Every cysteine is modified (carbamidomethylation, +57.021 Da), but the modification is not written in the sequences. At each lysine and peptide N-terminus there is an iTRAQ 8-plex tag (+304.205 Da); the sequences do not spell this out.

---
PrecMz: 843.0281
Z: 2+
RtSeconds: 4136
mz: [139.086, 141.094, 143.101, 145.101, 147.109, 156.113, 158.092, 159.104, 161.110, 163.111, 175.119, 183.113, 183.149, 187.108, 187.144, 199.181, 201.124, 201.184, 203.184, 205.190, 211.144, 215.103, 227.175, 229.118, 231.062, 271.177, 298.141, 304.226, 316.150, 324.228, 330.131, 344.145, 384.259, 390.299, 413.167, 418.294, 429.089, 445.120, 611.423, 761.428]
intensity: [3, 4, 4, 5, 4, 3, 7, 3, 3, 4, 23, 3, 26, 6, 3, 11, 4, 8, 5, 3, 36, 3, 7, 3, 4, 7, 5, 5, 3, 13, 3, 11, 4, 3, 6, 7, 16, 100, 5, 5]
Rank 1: ILDDVTIPLLLR
Certainty: 90%
Also possible: -
Modifications: only the fixed ones
Chemical formula: C71[13C]7H137N18[15N]O21
Calculated mass: 1684.0442 Da
Mass error: -1.5 ppm
Share of listed intensity explained: 16%
Backbone bonds with an ion: 4 of 11
Source protein: ubiquitinyl hydrolase 1 (Usp35, F1M8S4)
Assignments: 158.09 (y1-NH3), 175.12 (y1), 271.18 (y2-NH3), 384.26 (y3-NH3), 390.30 (a1), 418.29 (b1), 611.42 (y5), 761.43 (b4)

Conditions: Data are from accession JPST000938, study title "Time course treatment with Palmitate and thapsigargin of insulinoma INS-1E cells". The sample was prepared from Rattus rattus. Conditions of this sample: material: INS-1E insulinoma cells; strain: INS-1E. Cleavage enzyme: trypsin. Instrument and fragmentation method: LTQ Orbitrap Velos, HCD.